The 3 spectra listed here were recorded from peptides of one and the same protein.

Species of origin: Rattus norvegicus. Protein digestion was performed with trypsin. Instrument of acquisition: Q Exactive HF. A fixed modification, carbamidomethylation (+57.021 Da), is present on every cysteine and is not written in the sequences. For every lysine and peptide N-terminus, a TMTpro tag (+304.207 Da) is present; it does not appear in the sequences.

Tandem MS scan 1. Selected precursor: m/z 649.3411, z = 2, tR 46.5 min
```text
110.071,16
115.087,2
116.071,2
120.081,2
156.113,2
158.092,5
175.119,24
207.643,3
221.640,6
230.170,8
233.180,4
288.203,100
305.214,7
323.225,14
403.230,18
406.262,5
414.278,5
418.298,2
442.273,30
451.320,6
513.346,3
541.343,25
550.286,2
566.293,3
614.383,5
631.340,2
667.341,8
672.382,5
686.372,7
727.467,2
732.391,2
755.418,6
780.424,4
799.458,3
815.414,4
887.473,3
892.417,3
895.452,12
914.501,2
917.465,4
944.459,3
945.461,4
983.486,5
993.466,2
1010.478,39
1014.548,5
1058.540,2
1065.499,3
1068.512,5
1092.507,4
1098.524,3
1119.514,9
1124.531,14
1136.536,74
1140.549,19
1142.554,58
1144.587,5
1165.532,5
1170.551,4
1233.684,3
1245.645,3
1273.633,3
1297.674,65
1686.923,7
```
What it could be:
#1 TCTLDDLR [near certain, 99%]
Interpreted peaks:
  158.092 y1-NH3
  175.119 y1
  288.203 y2
  305.214 whole tag
  403.230 y3
  406.262 b1
  566.293 b2
  631.340 y5
  667.341 b3
  732.391 y6
  780.424 b4
  892.417 y7
  895.452 b5
  1010.478 b6
  1297.674 prec

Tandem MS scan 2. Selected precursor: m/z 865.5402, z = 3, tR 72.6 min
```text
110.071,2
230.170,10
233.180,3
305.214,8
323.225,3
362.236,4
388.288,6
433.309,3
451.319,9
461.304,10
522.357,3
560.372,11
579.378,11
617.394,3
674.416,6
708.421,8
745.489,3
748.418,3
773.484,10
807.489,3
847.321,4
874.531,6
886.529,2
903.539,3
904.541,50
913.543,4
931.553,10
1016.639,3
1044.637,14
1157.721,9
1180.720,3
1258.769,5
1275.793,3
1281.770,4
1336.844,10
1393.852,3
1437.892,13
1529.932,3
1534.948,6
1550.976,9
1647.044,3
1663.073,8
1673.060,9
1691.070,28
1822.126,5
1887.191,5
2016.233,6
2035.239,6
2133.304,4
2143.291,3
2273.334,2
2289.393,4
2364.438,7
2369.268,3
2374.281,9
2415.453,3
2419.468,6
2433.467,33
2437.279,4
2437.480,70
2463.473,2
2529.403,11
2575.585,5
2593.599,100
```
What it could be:
#1 GVVGGVTGIITKPVEGAK [near certain, 99%]
Interpreted peaks:
  305.214 whole tag
  362.236 b1
  433.309 a2
  451.319 y1
  461.304 b2
  522.357 y2
  560.372 b3
  579.378 y3
  617.394 b4
  674.416 b5
  708.421 y4
  745.489 a6
  773.484 b6
  807.489 y5
  874.531 b7
  886.529 y6-H2O
  904.541 y6
  913.543 b8-H2O
  931.553 b8
  1016.639 a9
  1044.637 b9
  1157.721 b10
  1258.769 b11
  1336.844 y7
  1437.892 y8
  1550.976 y9
  1647.044 y10-NH3
  1663.073 a12
  1673.060 b12-H2O
  1691.070 b12
  1822.126 y12
  1887.191 b14
  2016.233 b15
  2035.239 y15

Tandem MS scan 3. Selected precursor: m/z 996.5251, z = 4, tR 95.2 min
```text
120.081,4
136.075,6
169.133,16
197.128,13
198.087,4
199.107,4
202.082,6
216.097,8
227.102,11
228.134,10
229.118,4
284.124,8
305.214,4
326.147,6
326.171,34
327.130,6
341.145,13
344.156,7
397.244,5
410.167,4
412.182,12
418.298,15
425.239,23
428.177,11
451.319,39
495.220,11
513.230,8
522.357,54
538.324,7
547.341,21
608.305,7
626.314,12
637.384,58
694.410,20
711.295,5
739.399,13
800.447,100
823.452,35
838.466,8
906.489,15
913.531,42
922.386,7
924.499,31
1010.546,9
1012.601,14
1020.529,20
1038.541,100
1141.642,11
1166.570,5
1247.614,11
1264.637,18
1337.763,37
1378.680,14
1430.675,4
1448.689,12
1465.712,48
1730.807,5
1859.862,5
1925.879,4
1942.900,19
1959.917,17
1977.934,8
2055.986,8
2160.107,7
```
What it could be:
#1 IEFETNPENSPADQTLIVQSQPVEVIYDAK [near certain, 99%]
Interpreted peaks:
  120.081 imm(F)
  136.075 imm(Y)
  169.133 internal PV-CO
  197.128 internal PV
  198.087 internal TN-H2O
  199.107 internal PE-CO
  202.082 internal NS
  216.097 internal TN
  227.102 internal PE
  228.134 internal VQ
  229.118 internal VE
  284.124 internal PAD
  305.214 whole tag
  326.147 internal QSQ-H2O
  326.171 internal PVE
  341.145 internal NPE
  344.156 internal QSQ
  412.182 internal PADQ
  418.298 b1
  425.239 internal PVEV
  428.177 internal PENS
  451.319 y1
  513.230 internal PADQT
  522.357 y2
  538.324 internal PVEVI
  547.341 b2
  626.314 internal PADQTL
  637.384 y3
  694.410 b3
  800.447 y4
  823.452 b4
  906.489 b5-H2O
  913.531 y5
  924.499 b5
  1010.546 a6
  1012.601 y6
  1020.529 b6-H2O
  1038.541 b6
  1141.642 y7
  1247.614 b8-NH3
  1264.637 b8
  1337.763 y9
  1378.680 b9
  1448.689 b10-NH3
  1465.712 b10
  1730.807 b13-H2O
  1859.862 b14-NH3
  1959.917 b15-H2O
  1977.934 b15

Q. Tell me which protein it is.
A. Vacuolar protein sorting 13 homolog C (Vps13c, A0A8I5ZMR7).